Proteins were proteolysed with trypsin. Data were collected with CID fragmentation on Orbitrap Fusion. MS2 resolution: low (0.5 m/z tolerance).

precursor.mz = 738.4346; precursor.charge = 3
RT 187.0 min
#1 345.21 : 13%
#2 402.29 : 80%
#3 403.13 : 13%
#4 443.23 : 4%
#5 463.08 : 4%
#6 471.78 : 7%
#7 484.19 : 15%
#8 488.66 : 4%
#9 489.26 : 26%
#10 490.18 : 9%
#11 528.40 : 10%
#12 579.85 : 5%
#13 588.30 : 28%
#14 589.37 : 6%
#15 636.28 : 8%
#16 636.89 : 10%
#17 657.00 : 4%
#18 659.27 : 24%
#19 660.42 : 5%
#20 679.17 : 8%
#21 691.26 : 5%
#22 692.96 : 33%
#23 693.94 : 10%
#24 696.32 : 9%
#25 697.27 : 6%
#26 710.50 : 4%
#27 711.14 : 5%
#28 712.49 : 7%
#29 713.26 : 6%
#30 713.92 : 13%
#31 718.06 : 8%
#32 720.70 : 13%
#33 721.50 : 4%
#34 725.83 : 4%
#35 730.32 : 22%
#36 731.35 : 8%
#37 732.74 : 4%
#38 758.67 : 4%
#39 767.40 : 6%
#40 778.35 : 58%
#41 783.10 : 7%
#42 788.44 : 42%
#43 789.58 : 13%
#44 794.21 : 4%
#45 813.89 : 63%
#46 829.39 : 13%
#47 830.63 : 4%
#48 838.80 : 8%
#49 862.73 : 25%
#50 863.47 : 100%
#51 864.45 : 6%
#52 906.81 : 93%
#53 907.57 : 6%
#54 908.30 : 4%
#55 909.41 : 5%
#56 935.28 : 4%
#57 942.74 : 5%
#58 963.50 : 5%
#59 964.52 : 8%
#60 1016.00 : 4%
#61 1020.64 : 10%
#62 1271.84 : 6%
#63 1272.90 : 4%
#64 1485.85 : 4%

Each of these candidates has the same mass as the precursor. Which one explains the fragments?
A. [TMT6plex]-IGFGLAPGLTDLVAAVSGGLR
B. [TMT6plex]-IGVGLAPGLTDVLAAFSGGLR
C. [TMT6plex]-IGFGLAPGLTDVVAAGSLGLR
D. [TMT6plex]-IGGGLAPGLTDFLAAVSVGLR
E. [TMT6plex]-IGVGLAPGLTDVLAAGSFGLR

A: [TMT6plex]-IGFGLAPGLTDLVAAVSGGLR. The number of matched b and y ions is 15 for A, 8 for B, 9 for C, 5 for D and 6 for E.

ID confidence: high, 99%
Assignments:
y3 345.21
y4 402.29
y4+i 403.13
y5 489.26
y5+i 490.18
b9(2+) 528.40
y12(2+) 579.85
y6 588.30
y6+i 589.37
y7 659.27
y7+i 660.42
b12(2+) 692.96
y8 730.32
y8+i 731.35
b14(2+) 778.35
b6 788.44
b6+i 789.58
b15(2+) 813.89
y9 829.39
b16(2+) 863.47
b17(2+) 906.81
b19(2+) 963.50